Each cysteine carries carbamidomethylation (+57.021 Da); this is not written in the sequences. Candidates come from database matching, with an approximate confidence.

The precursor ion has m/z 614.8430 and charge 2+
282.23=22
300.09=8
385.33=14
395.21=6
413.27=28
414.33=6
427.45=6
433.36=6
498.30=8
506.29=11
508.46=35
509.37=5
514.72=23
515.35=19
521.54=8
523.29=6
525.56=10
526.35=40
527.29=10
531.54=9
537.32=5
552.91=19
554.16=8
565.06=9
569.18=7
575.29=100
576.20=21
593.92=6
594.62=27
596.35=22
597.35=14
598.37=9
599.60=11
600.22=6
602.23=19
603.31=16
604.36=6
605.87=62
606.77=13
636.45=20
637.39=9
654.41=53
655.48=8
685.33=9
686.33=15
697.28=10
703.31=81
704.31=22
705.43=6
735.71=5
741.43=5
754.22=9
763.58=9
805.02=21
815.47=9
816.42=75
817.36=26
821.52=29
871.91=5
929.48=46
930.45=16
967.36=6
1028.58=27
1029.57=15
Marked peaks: 575.29 y5, 703.31 y6, 816.42 y7, 929.48 y8, 1028.58 y9, 300.09 b3, 413.27 b4, 526.35 b5, 654.41 b6, 685.33 y6-H2O, 686.33 y6-NH3, 282.23 b3-H2O, 395.21 b4-H2O, 636.45 b6-H2O, 385.33 a4, 498.30 a5, 605.87 p-H2O 2+, 414.33 b4 M+1, 527.29 b5 M+1, 576.20 y5 M+1, 655.48 b6 M+1, 704.31 y6 M+1, 817.36 y7 M+1, 930.45 y8 M+1, 1029.57 y9 M+1
Top candidate: VTVLLQPDTDK
How sure: confident, 99%
Modified residues: none
Elemental formula: C54H93N13O19
Error: +0.3 ppm
Share of listed intensity explained: 62%
Bonds covered: 5 of 10
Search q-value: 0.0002
Order not shown by the fragments: V1-T2, P7-K11

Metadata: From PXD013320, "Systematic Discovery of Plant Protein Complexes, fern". Origin (species): Ceratopteris richardii. Conditions of this sample: run type: fraction series; material: frond extract; extract: native extract, size exclusion chromatography. The digesting enzyme was trypsin. The instrument used was Orbitrap Fusion. The fragment scans are low resolution (about ±0.5 m/z).